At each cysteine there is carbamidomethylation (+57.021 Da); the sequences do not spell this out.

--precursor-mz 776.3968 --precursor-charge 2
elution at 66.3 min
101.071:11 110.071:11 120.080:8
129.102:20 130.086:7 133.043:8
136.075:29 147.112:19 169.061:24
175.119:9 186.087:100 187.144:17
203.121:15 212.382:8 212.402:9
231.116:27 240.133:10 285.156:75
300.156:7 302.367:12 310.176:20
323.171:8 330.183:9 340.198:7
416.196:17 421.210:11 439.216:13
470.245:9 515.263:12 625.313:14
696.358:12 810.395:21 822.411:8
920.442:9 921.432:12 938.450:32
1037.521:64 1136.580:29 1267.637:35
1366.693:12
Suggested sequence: GQVMVVQNASVEYK (near certain)
Calculated mass: 1550.7763 Da; Error: +1.8 ppm; Intensity explained: 83%; Protein's organism: Mus musculus; Order not fixed by the main ion series: G1-Q2, S10-V11
Explained peaks: 101.071 (Q immonium) | 129.102 (y1-H2O) | 130.086 (y1-NH3) | 136.075 (Y immonium) | 147.112 (y1) | 169.061 (b2-NH3) | 186.087 (b2) | 203.121 (int VM-CO) | 231.116 (int VM) | 285.156 (b3) | 310.176 (y2) | 330.183 (int VMV) | 416.196 (b4) | 421.210 (y3-H2O) | 439.216 (y3) | 515.263 (b5) | 625.313 (y5) | 696.358 (y6) | 810.395 (y7) | 920.442 (y8-H2O) | 921.432 (y8-NH3) | 938.450 (y8) | 1037.521 (y9) | 1136.580 (y10) | 1267.637 (y11) | 1366.693 (y12)

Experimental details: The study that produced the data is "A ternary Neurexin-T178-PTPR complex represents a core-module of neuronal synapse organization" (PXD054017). The study covers Mus musculus and Rattus norvegicus. Proteolytic enzyme: trypsin. The method of fragmentation was HCD.